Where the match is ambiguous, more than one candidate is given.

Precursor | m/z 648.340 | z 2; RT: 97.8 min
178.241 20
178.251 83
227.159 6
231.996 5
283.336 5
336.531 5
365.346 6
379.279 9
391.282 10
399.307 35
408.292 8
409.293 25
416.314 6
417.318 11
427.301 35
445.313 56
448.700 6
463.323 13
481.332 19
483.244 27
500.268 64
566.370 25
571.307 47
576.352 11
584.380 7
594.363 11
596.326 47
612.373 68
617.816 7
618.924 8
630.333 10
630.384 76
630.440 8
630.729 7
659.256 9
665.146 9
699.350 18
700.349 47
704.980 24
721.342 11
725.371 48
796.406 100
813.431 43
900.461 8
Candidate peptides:
* ASELVAELSTLY	probable
Theoretical neutral mass: 1294.6656 Da
Bond coverage: 5 of 11
Observed mass: 1294.665 Da
Stretches of unproven order: A1-V5, T10-Y12
Assignments:
y4 483.244
y5 596.326
y6 725.371
y7 796.406
b5 500.268
b6 571.307
b7 700.349
b8 813.431
b9 900.461

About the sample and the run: The specimen is from Homo sapiens. The spectra come from peptides that were not subjected to protease digestion. Fragmentation was carried out by CID.